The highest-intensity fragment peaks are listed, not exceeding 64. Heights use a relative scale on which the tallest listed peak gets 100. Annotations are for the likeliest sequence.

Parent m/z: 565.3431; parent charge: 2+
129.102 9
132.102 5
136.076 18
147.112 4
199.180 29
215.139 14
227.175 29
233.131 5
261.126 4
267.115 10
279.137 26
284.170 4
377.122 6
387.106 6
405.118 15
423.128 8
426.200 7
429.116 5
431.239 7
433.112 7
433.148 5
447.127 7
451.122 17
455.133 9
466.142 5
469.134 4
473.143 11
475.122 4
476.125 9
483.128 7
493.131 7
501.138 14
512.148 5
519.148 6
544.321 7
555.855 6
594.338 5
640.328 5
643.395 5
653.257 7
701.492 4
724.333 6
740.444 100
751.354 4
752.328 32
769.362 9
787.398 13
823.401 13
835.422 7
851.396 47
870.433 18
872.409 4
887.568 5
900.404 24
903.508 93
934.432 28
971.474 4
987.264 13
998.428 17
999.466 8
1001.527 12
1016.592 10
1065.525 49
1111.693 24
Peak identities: 147.112 = y1 +K; 284.170 = y2 +H; 431.239 = y3 +F; 544.321 = y4 +I; 643.395 = y5 +V; 740.444 = y6 +P; 903.508 = y7 +Y; 1016.592 = y8 +L; 227.175 = b2 +IL; 129.102 = y1-H2O; 199.180 = a2; 594.338 = internal PVIFH; 136.076 = imm(Y)
Candidates:
1. ILYPVIFHK (99%)
PTMs: none
Matched intensity: 35%
Source protein: snRNA-activating protein complex subunit 3 (SNAPC3, Q92966)
Taxon: Homo sapiens
Measured neutral mass: 1128.672 Da

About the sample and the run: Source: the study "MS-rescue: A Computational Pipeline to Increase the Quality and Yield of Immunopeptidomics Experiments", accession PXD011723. The sample is from Homo sapiens. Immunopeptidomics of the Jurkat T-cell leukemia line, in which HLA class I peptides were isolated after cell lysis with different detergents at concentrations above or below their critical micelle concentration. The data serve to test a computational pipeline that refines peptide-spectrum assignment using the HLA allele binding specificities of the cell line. The sample: strain: Jurkat; material: cells; health: T-cell acute lymphoblastic leukemia; treatment: lysis with sodium deoxycholate; dose: 0.25% (w/v); extract: HLA class I immunoprecipitation (W6/32); fraction: pooled odd fractions. The workflow contained no protease digestion step. Instrument = Orbitrap Fusion Lumos.